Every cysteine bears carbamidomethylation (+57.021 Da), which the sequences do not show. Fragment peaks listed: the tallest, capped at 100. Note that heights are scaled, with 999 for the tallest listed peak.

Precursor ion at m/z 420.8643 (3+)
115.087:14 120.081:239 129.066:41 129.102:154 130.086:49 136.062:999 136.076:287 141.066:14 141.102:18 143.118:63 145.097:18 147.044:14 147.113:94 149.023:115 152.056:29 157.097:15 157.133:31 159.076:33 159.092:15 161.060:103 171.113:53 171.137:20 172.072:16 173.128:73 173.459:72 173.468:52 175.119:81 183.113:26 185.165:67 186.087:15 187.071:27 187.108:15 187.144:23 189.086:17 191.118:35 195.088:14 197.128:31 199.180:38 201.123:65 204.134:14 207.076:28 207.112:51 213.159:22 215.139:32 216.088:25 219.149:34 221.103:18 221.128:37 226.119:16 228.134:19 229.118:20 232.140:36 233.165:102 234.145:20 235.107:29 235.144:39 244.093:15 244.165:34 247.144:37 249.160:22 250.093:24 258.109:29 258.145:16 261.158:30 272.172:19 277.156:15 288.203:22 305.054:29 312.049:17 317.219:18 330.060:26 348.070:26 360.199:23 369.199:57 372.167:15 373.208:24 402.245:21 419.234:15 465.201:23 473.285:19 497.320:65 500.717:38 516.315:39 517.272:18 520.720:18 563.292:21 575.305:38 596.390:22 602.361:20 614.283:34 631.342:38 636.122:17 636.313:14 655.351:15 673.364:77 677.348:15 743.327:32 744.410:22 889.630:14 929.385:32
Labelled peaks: 175.119 = y(1) | 232.140 = y(2) | 369.199 = y(3) | 614.283 = y(5) | 743.327 = y(6) | 372.167 = y(6)^2+ | 929.385 = y(8) | 465.201 = y(8)^2+ | 500.717 = y(9)^2+ | 261.158 = b(2) | 233.165 = a(2) | 120.081 = imm F
Candidates:
  LFAGEENMHGR [fair]

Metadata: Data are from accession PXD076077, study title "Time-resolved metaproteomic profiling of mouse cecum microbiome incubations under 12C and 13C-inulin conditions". Cleaved with trypsin. Which instrument and fragmentation? Orbitrap Fusion and HCD.